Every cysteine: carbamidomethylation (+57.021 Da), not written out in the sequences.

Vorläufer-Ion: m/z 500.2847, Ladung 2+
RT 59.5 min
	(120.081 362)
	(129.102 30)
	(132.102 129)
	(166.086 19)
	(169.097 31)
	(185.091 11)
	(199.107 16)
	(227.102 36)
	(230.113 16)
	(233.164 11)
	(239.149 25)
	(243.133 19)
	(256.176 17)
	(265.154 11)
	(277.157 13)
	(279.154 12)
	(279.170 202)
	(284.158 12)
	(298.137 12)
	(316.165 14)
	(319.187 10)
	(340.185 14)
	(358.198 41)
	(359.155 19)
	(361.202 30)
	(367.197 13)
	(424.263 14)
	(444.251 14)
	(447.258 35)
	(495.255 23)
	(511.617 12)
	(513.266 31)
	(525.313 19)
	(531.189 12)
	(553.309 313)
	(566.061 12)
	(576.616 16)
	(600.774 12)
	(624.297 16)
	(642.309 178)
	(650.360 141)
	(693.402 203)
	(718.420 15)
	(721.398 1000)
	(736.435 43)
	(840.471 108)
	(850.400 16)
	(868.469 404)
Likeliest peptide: VRPAEPAFL, 99%
Mods: none
Chemical formula: C47H74N12O12
Matched intensity: 83%
Protein match: Uncharacterized protein KIAA1143 (KIAA1143, Q96AT1)
Measured neutral mass: 998.555 Da
Assignments: 721.398 b7; 868.469 b8; 120.081 imm. F; 553.309 b5; 693.402 a7; 279.170 y2; 650.360 b6; 132.102 y1; 840.471 a8; 227.102 internal-EP; 447.258 y4; 169.097 internal-PA; 361.202 b7++; 239.149 b2-NH3; 525.313 a5; 256.176 b2; 199.107 internal-EP-CO; 316.165 internal-PAF; 424.263 b4; 277.157 b5++; 298.137 internal-PAE

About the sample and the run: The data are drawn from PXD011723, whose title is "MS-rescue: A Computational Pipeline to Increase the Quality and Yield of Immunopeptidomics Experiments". Sample species: Homo sapiens. Digestion protocol: none (no protease). MS/MS acquired on Orbitrap Fusion Lumos.